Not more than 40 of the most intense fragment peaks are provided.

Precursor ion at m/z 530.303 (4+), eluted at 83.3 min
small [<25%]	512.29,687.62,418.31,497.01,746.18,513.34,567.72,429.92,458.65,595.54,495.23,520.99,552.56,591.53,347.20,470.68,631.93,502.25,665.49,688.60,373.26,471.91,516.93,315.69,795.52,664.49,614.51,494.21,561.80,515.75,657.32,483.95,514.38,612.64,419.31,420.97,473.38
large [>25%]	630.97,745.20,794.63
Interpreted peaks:
* 347.20 = y3 +SLK
* 418.31 = y4 +A
* 429.92 = y8^2
* 595.54 = b11^2
* 630.97 = b12^2 +A
* 687.62 = b13^2 +L
* 458.65 = b13^3
* 497.01 = b14^3 +D
* 794.63 = b15^2 +V
* 567.72 = b16^3 +I
* 591.53 = b17^3 +A
* 495.23 = b5-H2O
* 745.20 = b14^2 or y7
* 419.31 = y4+i
Proposed peptides:
* TKEPGSLHEPLALDVIASLK | probable
Modifications: none
Formula: C95H160N24O30
Calculated mass: 2117.1732 Da
Taxon: Butyrivibrio fibrisolvens
Precursor neutral mass: 2117.183 Da
Residues whose order the peaks leave open: T1-L11, S18-K20

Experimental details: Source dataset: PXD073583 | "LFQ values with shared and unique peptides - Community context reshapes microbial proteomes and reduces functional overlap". Cell pellets sonicated, proteins separated by SDS-PAGE with in-gel digestion, or S-Trap plus basic pH reversed-phase fractionation for pairwise pellets; supernatants enriched with StrataClean beads then gel. C18 nanoLC, CID data-dependent MS/MS on LTQ Orbitrap, Velos Pro or Elite. Conditions of this sample: medium: YCFA medium. Protein digestion was performed with trypsin. Method used for fragmentation: CID. Low-resolution MS/MS; allow 0.5 m/z on fragment masses.